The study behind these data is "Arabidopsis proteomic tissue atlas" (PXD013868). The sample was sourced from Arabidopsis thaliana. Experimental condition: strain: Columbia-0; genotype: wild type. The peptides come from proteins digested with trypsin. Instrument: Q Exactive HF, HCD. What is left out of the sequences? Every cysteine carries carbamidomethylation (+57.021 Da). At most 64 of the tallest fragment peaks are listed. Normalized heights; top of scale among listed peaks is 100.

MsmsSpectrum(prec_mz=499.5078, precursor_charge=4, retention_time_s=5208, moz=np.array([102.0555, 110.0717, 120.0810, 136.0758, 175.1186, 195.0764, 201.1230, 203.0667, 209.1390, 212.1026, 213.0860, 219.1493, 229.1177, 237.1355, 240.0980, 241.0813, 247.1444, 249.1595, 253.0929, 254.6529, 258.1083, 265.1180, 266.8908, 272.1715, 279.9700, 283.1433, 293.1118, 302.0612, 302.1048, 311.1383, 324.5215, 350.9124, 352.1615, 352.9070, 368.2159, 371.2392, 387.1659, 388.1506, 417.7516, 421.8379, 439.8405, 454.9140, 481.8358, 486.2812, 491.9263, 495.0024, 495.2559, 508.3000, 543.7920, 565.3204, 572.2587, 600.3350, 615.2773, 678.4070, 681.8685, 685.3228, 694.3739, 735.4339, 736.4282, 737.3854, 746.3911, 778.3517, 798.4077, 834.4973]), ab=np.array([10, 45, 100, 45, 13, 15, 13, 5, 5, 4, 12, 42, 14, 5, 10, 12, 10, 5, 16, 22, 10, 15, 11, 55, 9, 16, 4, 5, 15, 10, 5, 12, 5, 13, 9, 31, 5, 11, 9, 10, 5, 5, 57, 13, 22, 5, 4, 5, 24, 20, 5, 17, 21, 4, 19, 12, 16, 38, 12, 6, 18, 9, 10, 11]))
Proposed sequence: QEFVEYLDHVGLGHVPR
Match confidence: confident, 99%
Mods: none
Chemical formula: C91H135N25O26
Share of listed intensity explained: 72%
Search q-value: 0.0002
Precursor neutral mass: 1994.002 Da
Residues whose order the peaks leave open: Q1-E2, F3-V4
Marked peaks:
120.08,immonium F
272.17,y2
110.07,immonium H
136.08,immonium Y
219.15,internal FV-CO
735.43,y7
371.24,y3
543.79,y10^2
254.65,y4^2
615.28,b5-H2O
565.32,y5
681.87,y12^2
746.39,y13^2
600.34,y11^2
253.09,internal DH
265.12,internal EY-CO
229.12,internal VE
486.28,y9^2
175.12,y1
201.12,internal VE-CO
241.08,b2-NH3
388.15,b3-NH3
834.50,y8
240.10,b2-H2O
247.14,internal FV
102.06,immonium E
258.11,b2
368.22,y7^2
417.75,y8^2
737.39,y13-H2O^2
237.14,internal HV
387.17,b3-H2O
352.16,internal DHV
508.30,y4
209.14,internal HV-CO
454.91,y12^3
495.00,parent-H2O^4
572.26,b9-H2O^2
324.52,y9^3
293.11,internal EY
495.26,parent-NH3^4
678.41,y6